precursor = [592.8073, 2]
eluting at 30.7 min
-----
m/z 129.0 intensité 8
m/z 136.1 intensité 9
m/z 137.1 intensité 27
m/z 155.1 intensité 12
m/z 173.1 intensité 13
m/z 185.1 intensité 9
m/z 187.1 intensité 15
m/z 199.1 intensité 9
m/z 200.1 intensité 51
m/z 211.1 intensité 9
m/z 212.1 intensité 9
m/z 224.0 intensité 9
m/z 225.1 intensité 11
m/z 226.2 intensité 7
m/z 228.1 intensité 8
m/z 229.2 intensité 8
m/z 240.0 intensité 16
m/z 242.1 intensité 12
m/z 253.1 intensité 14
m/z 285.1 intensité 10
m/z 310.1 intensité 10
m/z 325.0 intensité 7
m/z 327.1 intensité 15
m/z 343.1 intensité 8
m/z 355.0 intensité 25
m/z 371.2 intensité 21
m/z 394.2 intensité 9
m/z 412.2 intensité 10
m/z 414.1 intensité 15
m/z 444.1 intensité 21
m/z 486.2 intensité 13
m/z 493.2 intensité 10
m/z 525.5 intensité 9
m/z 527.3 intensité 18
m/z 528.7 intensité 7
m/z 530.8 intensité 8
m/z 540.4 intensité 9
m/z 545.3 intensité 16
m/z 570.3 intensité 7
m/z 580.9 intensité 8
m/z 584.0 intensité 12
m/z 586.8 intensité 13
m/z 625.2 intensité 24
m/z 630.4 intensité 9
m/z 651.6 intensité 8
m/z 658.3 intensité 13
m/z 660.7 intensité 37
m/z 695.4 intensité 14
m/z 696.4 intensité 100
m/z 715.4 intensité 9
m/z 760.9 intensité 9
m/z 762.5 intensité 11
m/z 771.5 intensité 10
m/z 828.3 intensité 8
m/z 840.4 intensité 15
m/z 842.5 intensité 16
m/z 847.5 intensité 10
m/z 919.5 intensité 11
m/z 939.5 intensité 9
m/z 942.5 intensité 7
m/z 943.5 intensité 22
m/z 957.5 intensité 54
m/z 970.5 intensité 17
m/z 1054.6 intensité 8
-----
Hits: {"(+57.02)-AVDALLTHC(+57.02)K": "70%"}
Annotated peaks: 444.1 y3; 545.3 y4; 658.3 y5; 771.5 y6; 842.5 y7; 957.5 y8; 528.7 y9^2; 228.1 b2; 343.1 b3; 414.1 b4; 527.3 b5; 939.5 y8-18; 325.0 b3-18; 200.1 a2; 584.0 prec-18^2

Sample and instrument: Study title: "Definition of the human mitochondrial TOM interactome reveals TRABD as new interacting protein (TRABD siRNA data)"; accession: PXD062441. Sample: Homo sapiens. SILAC-labelled HEK293 Flp-In T-REx cells, siRNA knockdown for 72 h, equal lysate amounts mixed, urea lysis, reduction/alkylation, tryptic in-solution digestion; Vanquish Neo UHPLC coupled to Orbitrap Ascend Tribrid. Sample conditions: strain: HEK293 Flp-In T-REx; material: whole cell lysate; medium: SILAC DMEM high glucose with 10% dialyzed FBS; time: 72 h after siRNA transfection; silac mix: TRABD siRNA versus non-targeting siRNA. Peptides were generated by digestion with trypsin. Data were collected with HCD fragmentation on Orbitrap Ascend. Expect fragment mass errors of up to 0.5 m/z.